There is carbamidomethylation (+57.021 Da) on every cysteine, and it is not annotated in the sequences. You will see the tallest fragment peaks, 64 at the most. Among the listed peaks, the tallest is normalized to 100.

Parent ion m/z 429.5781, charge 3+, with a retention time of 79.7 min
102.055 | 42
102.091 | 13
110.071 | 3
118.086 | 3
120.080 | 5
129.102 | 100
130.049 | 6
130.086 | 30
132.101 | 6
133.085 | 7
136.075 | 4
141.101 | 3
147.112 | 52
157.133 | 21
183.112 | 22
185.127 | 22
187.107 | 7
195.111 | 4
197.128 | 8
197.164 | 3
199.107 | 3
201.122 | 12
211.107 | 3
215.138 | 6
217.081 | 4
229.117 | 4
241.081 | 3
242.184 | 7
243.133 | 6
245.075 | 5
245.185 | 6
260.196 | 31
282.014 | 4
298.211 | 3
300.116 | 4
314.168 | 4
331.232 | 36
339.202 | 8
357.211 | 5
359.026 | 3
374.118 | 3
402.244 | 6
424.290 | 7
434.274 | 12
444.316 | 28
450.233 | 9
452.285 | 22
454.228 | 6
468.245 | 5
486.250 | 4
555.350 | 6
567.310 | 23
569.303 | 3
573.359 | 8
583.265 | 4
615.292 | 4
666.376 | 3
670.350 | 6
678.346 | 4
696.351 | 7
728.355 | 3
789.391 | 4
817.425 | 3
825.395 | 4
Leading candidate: EVKIDEELALK (firm)
Intensity explained: 72% | Bonds covered: 8 of 10 | Protein match: Small ribosomal subunit protein bS16 (rpsP, P21474) | Position in protein: 48-58 | Order not fixed by the main ion series: E1-V2, D5-E6
Peak labels: 129.102 [y(1)-H2O]; 147.112 [y(1)]; 102.055 [a(1)]; 331.232 [y(3)]; 260.196 [y(2)]; 130.086 [y(1)-NH3]; 444.316 [y(4)]; 567.310 [b(5)-H2O]; 185.127 [int. LA]; 452.285 [b(4)-H2O]; 157.133 [int. LA-CO]; 201.122 [a(2)]; 339.202 [b(3)-H2O]; 573.359 [y(5)]; 242.184 [y(2)-H2O]; 696.351 [b(6)-H2O]; 215.138 [int. EL-CO]; 555.350 [y(5)-H2O]; 243.133 [int. EL]; 357.211 [b(3)]; 245.075 [int. DE]; 314.168 [int. ELA]; 486.250 [int. KIDE]; 217.081 [int. DE-CO]; 229.117 [b(2)]; 825.395 [b(7)-H2O]; 374.118 [int. DEE]; 211.107 [b(2)-H2O]; 298.211 [int. LAL]; 817.425 [y(7)]

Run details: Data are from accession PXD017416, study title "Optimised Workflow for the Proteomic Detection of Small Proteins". Organism(s): Bacillus subtilis subsp. subtilis str. 168. It compares small protein enrichment on small-pore solid phase material, alternative proteases to trypsin (Lys-C, Arg-C, chymotrypsin) and a proteogenomic search database, and applies the protocol to cells grown under 14 conditions. Sample details: strain: 168 trp+; material: cells (intracellular proteins); extract: Lys-C digest; method: Q Exactive, HCD. The proteins underwent trypsin digestion. Fragmentation by HCD.